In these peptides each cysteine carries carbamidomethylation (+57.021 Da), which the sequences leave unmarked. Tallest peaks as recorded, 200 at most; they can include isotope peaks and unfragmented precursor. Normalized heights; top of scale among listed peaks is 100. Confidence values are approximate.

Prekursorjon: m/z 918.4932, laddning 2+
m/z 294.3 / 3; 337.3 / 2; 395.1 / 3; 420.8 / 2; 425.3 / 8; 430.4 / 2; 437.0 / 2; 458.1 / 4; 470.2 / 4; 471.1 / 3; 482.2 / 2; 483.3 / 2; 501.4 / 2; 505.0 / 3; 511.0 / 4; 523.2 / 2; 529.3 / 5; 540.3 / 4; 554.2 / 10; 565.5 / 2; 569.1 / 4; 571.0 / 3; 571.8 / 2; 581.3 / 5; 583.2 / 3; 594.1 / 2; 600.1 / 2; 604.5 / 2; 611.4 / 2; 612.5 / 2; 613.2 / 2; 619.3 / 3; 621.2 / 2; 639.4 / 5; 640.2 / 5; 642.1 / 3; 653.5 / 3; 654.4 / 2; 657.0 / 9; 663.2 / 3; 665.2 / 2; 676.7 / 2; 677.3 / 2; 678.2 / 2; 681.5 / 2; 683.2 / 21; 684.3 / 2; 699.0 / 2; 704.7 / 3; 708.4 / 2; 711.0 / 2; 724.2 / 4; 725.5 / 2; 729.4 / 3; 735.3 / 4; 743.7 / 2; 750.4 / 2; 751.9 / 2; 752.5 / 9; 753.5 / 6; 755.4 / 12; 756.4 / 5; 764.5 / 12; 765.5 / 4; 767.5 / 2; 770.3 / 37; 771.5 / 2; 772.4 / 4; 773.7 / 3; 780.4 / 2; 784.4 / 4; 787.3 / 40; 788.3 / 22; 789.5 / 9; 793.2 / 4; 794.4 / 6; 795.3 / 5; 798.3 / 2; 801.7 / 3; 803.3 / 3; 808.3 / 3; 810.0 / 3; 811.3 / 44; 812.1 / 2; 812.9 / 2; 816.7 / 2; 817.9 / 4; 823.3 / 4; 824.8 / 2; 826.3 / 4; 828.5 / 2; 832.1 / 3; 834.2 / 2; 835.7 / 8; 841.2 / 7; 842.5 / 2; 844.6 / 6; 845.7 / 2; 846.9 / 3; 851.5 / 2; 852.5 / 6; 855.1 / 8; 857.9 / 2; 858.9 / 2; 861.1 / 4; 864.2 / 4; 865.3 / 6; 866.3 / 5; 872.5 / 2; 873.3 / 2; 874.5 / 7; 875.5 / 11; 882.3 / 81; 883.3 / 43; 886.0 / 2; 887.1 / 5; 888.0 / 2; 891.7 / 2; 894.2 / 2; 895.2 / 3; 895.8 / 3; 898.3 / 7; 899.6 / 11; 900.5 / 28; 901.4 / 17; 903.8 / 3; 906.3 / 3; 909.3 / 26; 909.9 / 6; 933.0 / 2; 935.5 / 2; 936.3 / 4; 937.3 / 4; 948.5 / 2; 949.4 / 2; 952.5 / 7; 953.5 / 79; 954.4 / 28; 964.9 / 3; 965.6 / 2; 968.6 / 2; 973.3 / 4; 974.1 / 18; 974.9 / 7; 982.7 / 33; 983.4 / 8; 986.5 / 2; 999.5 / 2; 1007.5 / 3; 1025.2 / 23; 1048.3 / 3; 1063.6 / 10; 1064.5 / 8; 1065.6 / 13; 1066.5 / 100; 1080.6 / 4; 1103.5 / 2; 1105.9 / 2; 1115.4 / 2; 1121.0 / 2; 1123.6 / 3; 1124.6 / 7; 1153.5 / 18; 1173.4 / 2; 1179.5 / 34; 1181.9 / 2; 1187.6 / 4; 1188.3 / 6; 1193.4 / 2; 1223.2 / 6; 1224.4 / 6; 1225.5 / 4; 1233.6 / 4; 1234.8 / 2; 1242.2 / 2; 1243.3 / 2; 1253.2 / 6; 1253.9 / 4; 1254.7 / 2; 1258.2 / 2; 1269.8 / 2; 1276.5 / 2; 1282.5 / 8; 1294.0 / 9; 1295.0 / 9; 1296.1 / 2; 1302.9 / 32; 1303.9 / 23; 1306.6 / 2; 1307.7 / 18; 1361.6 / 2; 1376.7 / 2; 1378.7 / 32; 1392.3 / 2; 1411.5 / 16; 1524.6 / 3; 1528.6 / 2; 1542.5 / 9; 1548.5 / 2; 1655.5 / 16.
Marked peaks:
- 425.3: y3
- 458.1: b5
- 554.2: y4
- 640.2: b7-NH3
- 657.0: b7
- 683.2: y5
- 684.3: y5 isotope
- 770.3: b8
- 771.5: b8 isotope
- 811.3: y6
- 882.3: y7
- 909.3: parent-H2O 2+
- 953.5: y8
- 1007.5: b11-H2O
- 1025.2: b11
- 1066.5: y9
- 1153.5: b12
- 1179.5: y10
- 1282.5: b13
- 1307.7: y11
- 1378.7: y12
- 1411.5: b14
- 1524.6: b15-H2O
- 1542.5: b15
- 1655.5: b16
Top candidate: MVGGIAQIIAAQEEMLR(+6) - high
Mods: a heavy SILAC label on R17
Molecular formula: C72[13C]6H136N22O24S2
Explained intensity: 41%
Backbone bonds with an ion: 12 of 16
Species: Mus musculus
Measured neutral mass: 1834.972 Da

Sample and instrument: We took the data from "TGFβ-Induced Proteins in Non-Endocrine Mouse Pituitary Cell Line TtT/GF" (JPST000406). Organism(s): Mus musculus. The sample: strain: TtT/GF; material: cultured cells; silac mix: vehicle (light) and TGFβ (heavy); fraction: fraction 5. Digestion of the proteins employed trypsin. The measurements were made on LTQ Orbitrap. Fragments were measured at unit resolution, so match them within 0.5 m/z.